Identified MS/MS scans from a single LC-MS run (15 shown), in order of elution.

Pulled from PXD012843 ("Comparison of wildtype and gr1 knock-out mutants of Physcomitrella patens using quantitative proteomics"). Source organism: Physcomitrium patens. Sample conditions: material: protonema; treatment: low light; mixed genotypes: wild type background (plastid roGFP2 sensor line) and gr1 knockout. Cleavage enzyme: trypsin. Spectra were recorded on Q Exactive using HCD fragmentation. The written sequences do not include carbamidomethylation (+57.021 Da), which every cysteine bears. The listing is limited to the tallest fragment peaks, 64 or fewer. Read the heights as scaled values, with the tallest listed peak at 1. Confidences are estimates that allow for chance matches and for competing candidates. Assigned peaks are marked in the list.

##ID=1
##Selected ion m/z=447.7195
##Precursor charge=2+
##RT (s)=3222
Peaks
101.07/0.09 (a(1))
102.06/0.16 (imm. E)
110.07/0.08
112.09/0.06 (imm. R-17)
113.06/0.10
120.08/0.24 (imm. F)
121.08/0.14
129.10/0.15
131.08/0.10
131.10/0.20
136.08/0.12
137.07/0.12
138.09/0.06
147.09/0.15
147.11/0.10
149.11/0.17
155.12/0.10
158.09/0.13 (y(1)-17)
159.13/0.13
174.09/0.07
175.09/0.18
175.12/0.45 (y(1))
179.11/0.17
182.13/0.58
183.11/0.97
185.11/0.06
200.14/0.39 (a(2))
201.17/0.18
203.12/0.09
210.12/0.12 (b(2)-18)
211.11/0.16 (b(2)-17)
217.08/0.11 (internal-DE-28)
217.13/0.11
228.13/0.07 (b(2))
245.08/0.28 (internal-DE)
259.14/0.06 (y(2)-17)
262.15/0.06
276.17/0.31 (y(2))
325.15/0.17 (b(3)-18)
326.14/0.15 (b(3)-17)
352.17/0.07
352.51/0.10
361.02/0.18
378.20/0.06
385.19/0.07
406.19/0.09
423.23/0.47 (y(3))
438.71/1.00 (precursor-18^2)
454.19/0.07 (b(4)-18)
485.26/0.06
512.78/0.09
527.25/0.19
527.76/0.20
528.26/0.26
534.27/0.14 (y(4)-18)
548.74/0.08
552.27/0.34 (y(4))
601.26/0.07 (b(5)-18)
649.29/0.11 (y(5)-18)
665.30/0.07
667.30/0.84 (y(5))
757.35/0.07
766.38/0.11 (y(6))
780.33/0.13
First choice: QVDEFTR (confidence 0.99)
Formula: C38H59N11O14; Mass error: +0.2 ppm; Observed mass: 893.424 Da

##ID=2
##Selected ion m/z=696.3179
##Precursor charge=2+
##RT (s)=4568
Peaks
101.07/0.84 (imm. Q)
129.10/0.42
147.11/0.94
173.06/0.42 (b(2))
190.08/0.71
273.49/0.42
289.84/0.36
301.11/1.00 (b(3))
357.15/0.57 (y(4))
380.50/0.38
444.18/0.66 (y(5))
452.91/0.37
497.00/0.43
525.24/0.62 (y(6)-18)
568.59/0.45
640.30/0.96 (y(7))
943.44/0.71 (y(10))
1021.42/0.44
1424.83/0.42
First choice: DGQFTTTPVSHSGG at M+1 (confidence 0.90)
Formula: C58H87N17O23; Observed mass: 1390.621 Da (M+1 peak)

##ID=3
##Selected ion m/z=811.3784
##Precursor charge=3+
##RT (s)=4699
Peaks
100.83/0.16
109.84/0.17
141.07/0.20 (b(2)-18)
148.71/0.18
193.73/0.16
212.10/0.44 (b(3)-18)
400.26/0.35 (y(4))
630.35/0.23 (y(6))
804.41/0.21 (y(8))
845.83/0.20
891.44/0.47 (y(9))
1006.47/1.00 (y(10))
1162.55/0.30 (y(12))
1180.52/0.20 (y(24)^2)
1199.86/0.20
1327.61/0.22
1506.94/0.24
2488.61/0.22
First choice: ASAPTDDKPEDAAGVDSSSTEGPVK at M+1 (confidence 0.90)
Formula: C99H159N27O44; Observed mass: 2431.113 Da (M+1 peak)

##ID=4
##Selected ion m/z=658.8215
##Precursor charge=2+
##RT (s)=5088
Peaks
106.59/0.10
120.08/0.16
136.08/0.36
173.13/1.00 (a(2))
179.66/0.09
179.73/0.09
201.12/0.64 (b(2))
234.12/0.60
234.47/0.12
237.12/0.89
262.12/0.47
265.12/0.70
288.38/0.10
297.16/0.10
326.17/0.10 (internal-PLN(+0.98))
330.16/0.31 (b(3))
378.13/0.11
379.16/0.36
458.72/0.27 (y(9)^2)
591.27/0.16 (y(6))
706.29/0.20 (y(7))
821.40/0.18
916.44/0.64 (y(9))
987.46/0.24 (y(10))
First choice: SLEAPLN(+0.98)GNDASK (confidence 0.90)
Formula: C54H89N15O23; Mass error: +2.2 ppm; Observed mass: 1315.628 Da

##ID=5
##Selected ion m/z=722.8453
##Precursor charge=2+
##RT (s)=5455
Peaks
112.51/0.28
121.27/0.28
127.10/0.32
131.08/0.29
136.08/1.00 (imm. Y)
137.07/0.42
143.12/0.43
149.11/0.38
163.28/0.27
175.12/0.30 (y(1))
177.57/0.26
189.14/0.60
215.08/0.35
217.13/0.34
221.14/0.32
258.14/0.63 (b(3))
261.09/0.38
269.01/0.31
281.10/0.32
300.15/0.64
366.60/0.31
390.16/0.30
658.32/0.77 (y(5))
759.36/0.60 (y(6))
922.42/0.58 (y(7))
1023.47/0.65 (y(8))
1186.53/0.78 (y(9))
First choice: SGIYTYTPEQER at M+1 (confidence 0.99)
Formula: C63H94N16O23; Observed mass: 1443.676 Da (M+1 peak)

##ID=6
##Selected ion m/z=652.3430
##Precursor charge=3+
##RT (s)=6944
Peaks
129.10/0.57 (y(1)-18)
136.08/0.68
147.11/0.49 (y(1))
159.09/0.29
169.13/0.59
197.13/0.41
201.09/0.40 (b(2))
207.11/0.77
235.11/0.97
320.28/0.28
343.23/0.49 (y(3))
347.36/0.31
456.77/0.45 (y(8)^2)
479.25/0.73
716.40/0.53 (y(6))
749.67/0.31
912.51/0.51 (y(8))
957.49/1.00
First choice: EAVKEPEASTPVLMEPVK at M+1 (confidence 0.90)
Formula: C86H144N20O29S; Observed mass: 1954.007 Da (M+1 peak)

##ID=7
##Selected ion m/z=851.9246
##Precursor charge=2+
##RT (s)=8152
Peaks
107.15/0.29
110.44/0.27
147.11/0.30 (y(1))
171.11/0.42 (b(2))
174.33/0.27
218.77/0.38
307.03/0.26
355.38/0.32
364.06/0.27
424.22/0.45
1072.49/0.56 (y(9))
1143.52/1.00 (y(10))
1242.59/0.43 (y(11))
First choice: AVSTTVAESFQGFTEK at M+1 (confidence 0.90)
Formula: C75H116N18O27; Observed mass: 1701.835 Da (M+1 peak)

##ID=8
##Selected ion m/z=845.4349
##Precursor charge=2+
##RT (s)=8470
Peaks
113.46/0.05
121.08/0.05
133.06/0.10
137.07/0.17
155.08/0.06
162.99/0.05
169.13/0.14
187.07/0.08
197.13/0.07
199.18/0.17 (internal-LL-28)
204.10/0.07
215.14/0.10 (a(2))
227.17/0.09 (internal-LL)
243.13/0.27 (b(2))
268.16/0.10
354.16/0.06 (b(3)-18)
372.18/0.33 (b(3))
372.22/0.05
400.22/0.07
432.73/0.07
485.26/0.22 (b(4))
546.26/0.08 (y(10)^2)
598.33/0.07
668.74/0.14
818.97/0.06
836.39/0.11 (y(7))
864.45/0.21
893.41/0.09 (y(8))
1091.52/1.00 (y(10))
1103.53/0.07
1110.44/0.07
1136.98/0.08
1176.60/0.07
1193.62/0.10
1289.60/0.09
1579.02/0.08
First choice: IEELLPTGSVDQMTR at M+1 (confidence 0.90)
Formula: C71H121N19O26S; Observed mass: 1688.855 Da (M+1 peak)

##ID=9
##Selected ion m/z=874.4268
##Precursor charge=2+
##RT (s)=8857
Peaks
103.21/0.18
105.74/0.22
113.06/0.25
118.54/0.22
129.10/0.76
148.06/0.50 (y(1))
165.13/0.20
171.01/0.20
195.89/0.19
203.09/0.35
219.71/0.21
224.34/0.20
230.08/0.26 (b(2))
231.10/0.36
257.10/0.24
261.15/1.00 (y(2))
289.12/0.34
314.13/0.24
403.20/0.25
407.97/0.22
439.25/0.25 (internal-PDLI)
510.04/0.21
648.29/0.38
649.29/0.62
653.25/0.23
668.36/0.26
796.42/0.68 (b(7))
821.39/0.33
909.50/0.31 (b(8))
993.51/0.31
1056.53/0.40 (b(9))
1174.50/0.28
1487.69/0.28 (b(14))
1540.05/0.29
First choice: DNKPDLILM(+15.99)ASGSELE (confidence 0.90)
Formula: C73H122N18O29S; Mass error: +2.6 ppm; Observed mass: 1746.839 Da

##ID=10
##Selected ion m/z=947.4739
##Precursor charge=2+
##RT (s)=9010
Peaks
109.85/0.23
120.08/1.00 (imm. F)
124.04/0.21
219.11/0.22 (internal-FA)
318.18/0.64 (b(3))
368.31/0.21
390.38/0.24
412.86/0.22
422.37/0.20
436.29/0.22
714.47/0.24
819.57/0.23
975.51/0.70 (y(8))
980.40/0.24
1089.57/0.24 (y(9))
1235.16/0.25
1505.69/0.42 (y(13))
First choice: GIFAGTEENPEFLNEVK (confidence 0.85)
Formula: C85H128N20O29; Mass error: +9.3 ppm; Observed mass: 1892.933 Da

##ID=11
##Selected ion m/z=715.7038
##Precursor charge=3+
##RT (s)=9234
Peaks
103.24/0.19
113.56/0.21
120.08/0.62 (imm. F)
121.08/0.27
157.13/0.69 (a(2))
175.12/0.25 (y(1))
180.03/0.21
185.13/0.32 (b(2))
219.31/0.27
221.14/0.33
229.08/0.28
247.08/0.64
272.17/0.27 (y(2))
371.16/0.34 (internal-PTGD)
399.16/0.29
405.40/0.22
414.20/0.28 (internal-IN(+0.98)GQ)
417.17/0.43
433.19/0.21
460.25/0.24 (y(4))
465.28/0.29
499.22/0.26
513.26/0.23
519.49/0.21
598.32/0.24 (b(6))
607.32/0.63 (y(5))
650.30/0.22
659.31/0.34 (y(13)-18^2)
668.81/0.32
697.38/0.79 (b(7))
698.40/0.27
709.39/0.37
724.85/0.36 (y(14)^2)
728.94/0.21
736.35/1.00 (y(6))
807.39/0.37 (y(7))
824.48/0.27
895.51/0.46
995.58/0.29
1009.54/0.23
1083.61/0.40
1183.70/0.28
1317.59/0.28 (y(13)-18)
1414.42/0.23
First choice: AIN(+0.98)GQLVLPTGDGTAEFSTPR (confidence 0.85)
Formula: C93H149N25O33; Mass error: +6.8 ppm; Observed mass: 2144.090 Da

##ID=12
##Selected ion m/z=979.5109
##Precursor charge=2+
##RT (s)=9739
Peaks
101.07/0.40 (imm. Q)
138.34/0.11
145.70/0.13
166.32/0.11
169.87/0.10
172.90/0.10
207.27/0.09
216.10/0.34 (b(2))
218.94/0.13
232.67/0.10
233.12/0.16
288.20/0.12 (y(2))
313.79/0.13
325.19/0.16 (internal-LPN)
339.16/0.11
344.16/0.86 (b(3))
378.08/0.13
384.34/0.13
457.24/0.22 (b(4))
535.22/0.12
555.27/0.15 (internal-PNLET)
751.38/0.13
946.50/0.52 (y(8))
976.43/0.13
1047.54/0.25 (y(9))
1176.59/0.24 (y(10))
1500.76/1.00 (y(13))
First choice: TNQLPNLETPGEVFELR at M+1 (confidence 0.90)
Formula: C86H137N23O29; Observed mass: 1957.007 Da (M+1 peak)

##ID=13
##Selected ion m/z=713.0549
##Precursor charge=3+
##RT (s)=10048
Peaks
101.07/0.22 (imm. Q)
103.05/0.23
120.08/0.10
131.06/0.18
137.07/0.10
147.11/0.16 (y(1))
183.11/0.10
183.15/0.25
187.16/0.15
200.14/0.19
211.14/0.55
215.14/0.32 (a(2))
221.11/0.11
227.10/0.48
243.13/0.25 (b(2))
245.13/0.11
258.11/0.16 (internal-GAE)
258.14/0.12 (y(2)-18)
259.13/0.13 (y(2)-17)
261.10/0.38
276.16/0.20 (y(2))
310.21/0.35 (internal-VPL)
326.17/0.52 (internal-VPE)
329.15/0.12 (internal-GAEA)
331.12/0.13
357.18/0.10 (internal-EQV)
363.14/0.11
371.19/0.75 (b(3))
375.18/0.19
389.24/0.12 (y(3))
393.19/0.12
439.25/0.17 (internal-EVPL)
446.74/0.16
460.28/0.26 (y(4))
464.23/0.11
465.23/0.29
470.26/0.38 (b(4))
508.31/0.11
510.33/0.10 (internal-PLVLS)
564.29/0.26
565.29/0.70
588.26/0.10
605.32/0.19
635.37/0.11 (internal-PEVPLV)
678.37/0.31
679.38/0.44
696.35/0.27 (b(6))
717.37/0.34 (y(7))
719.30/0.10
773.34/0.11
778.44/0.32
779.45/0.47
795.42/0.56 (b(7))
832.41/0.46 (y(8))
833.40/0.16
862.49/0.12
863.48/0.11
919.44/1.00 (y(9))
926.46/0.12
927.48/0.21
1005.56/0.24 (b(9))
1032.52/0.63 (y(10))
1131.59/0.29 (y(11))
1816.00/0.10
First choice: IEQVPEVPLVLSDGAEAIEK at M+1 (confidence 0.99)
Formula: C95H158N22O33; Observed mass: 2136.143 Da (M+1 peak)

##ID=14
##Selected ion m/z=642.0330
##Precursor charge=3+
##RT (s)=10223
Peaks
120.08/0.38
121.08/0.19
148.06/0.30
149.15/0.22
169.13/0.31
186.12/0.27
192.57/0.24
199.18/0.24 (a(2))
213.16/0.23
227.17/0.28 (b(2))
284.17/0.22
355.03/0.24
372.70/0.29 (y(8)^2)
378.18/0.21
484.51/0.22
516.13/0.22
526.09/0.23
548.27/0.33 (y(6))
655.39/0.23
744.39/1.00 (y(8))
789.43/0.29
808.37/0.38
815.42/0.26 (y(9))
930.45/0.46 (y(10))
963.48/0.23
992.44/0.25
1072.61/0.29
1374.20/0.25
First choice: LLEQGLLLLDAPVSGGAEK at M+1 (confidence 0.90)
Formula: C86H147N21O28; Observed mass: 1923.077 Da (M+1 peak)

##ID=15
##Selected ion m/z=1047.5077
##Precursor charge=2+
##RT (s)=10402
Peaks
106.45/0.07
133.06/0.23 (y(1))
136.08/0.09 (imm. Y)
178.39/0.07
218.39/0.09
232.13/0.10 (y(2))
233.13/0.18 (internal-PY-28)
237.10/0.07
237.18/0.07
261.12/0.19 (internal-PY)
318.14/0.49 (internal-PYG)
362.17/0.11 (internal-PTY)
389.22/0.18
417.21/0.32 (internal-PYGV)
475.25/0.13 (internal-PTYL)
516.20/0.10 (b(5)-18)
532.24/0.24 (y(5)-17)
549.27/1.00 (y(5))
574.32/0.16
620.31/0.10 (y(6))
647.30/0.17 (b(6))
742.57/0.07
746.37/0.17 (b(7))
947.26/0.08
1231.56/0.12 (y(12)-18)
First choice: GDPTYLVVENDGTLAPYGVN (confidence 0.90)
Formula: C93H140N22O33; Mass error: +2.6 ppm; Observed mass: 2093.001 Da